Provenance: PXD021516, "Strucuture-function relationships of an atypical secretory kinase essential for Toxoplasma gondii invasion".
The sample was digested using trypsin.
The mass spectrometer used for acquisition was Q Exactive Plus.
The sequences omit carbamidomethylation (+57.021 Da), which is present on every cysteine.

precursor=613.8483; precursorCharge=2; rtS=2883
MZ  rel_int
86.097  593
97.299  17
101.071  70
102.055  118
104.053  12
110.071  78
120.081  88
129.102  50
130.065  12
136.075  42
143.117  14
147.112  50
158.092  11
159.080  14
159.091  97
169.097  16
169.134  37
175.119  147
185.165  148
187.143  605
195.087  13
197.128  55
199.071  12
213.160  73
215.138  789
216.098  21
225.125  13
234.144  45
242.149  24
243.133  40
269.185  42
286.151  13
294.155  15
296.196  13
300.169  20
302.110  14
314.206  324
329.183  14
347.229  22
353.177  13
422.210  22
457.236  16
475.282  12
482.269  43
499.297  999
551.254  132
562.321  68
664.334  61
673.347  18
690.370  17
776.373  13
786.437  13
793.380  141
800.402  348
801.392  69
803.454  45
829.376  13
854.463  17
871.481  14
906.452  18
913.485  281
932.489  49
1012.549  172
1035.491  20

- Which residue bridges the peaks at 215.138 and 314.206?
  Difference 99.068, in line with valine (V) (residue mass 99.068).

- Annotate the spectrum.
  - 175.119: y1
- 499.297: y4
- 800.402: y6
- 913.485: y7
- 1012.549: y8
- 215.138: b2
- 314.206: b3
- 158.092: y1-NH3
- 286.151: y2-NH3
- 482.269: y4-NH3
- 197.128: b2-H2O
- 296.196: b3-H2O
- 187.143: a2
- 185.165: int(LV-CO)
- 213.160: int(LV)
- 300.169: int(LW)
- 302.110: int(WD)
- 86.097: L/I immonium
- 101.071: Q immonium
- 159.091: W immonium

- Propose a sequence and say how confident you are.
  TLVLWDPVQR
P(correct): 99%
Alternatives: none found